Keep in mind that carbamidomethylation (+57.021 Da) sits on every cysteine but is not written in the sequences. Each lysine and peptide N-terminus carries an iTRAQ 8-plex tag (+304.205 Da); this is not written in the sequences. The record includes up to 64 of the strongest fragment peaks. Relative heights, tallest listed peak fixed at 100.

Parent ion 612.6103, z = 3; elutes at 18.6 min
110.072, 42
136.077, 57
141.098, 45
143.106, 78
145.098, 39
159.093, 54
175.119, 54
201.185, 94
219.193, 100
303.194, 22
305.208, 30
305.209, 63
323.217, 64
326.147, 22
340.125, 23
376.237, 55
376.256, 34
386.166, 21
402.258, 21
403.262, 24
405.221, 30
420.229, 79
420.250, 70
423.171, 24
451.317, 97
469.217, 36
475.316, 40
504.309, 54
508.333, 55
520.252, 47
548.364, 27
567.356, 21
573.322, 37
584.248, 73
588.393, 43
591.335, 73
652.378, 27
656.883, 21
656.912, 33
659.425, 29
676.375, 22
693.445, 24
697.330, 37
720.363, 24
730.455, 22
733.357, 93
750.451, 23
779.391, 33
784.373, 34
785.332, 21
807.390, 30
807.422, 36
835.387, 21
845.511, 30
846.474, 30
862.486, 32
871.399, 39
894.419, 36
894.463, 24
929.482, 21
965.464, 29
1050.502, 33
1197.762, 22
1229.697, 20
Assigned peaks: 584.248: y4 | 591.335: b3 | 305.209: tag ion | 175.119: y1 | 504.309: b2 | 520.252: y4-64 | 871.399: y7 | 573.322: b3-18 | 697.330: y5 | 894.419: b6 | 469.217: y3 | 376.256: b1 | 784.373: y6 | 779.391: b5 | 405.221: y3-64 | 807.390: y7-64 | 965.464: b7 | 720.363: y6-64
Putative peptide: AQSMGDASSLDFM(+15.99)R (99%)
Modifications: oxidation on M13; Chemical formula: C68[13C]7H122N21[15N]O27S2; Calculated mass: 1834.8496 Da; Error: -22.1 ppm; Intensity explained: 29%; Bonds covered: 11 of 13; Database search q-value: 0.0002; Neutral mass: 1834.809 Da; Order not fixed by the main ion series: M4-G5, F12-M13

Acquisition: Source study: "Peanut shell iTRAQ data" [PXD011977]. Sample source (organism): Arachis hypogaea. Digested with trypsin. Run on TripleTOF 5600.